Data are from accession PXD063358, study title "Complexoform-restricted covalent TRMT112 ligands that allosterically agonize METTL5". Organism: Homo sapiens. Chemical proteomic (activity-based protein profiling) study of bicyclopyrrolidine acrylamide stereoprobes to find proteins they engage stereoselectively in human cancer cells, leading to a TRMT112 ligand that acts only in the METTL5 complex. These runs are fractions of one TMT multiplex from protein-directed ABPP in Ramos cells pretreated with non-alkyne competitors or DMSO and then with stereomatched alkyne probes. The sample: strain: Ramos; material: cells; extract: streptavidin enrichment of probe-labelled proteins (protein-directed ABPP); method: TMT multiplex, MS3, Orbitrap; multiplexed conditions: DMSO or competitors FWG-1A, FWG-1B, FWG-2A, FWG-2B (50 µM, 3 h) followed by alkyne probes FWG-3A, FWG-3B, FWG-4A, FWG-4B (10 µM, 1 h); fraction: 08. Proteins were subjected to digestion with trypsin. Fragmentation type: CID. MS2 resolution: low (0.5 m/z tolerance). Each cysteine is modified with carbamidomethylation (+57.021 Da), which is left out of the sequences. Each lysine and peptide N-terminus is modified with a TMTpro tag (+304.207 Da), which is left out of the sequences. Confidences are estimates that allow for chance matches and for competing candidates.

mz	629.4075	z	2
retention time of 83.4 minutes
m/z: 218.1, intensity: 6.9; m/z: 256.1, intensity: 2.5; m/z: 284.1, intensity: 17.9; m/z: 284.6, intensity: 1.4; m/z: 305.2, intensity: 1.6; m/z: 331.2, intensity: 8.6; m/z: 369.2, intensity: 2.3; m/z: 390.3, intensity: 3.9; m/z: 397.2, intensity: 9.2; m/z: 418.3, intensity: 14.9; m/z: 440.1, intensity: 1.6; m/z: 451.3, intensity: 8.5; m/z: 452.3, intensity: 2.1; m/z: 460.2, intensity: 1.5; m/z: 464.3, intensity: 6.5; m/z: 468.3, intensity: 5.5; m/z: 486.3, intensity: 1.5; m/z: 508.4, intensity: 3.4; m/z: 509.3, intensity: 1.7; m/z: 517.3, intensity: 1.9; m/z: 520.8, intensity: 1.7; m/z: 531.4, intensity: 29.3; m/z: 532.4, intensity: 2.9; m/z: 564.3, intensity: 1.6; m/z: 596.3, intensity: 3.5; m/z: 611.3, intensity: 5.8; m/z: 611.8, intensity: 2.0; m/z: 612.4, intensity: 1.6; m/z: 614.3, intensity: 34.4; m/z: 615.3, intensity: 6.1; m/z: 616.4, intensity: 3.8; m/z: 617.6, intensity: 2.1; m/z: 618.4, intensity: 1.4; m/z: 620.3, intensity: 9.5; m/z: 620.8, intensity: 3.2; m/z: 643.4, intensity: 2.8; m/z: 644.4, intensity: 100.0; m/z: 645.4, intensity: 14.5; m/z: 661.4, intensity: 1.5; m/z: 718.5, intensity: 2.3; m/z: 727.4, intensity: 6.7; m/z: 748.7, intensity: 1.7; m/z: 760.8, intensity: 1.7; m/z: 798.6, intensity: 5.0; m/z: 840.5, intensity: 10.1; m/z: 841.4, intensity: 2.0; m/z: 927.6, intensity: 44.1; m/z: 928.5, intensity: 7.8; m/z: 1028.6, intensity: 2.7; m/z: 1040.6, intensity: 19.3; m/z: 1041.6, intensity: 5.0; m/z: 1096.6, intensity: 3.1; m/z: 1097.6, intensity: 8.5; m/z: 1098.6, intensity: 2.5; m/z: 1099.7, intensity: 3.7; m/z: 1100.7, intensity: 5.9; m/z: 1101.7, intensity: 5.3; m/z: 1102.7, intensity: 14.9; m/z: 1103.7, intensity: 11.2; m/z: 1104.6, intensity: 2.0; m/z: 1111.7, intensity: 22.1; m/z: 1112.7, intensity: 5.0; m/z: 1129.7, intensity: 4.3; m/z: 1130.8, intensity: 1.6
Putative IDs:
#1 LLIPRWR (favoured, 80%)
#2 something else (outside chance, 20%)
Neutral mass: 1256.800 Da
Marked peaks:
- b3, 644.4
- y4, 614.3
- b2, 531.4
- b1, 418.3
- b3 13C, 645.4
- y6, 840.5
- prec-H2O 2+, 620.3
- y5, 727.4
- y4 13C, 615.3
- a1, 390.3
- y4-H2O, 596.3
- b2 13C, 532.4
- y6 13C, 841.4
- y3, 517.3